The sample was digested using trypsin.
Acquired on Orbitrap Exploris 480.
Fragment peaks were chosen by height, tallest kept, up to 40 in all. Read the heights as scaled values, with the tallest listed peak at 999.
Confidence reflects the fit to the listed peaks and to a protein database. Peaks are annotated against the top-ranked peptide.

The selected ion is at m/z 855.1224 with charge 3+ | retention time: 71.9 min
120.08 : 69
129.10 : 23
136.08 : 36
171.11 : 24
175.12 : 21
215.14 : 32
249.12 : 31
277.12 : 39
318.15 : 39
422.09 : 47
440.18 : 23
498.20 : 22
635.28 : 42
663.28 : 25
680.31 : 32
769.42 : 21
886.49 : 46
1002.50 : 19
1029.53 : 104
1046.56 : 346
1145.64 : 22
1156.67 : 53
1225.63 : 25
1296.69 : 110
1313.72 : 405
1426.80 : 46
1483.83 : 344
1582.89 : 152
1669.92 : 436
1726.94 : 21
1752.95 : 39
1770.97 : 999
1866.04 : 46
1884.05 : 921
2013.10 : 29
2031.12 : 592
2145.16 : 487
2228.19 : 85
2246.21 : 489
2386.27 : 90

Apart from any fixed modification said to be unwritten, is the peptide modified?
Yes. What should be reported: oxidation on M3.

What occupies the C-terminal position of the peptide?
R = arginine.

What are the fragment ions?
y_1: 175.12
y_8: 1046.56
y_11: 1313.72
y_12: 1426.80
y_13: 1483.83
y_14: 1582.89
y_15: 1669.92
y_16: 1770.97
y_17: 1884.05
y_18: 2031.12
y_19: 2145.16
y_20: 2246.21
y_22++: 1225.63
b_2: 171.11
b_3: 318.15
b_6: 680.31
y_8-NH3: 1029.53
y_11-NH3: 1296.69
y_16-H2O: 1752.95
y_17-H2O: 1866.04
y_18-H2O: 2013.10
y_20-H2O: 2228.19
y_22-CH4SO: 2386.27
b_6-NH3: 663.28
internal-LT: 215.14
immonium F: 120.08
immonium Y: 136.08

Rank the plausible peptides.
LGM[Oxidation]TNFLTSVGLPAVPQMVYRPR [confident, 99%]

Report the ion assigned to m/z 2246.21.
The peak at m/z 2246.21 comes from y_20, that is, the last 20 residues (TNFLTSVGLPAVPQMVYRPR), charge 1+.

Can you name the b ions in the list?
b2, b3 and b6.

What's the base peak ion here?
m/z 1770.97 is y_16: the last 16 residues (TSVGLPAVPQMVYRPR), charge 1+.

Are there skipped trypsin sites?
None were missed.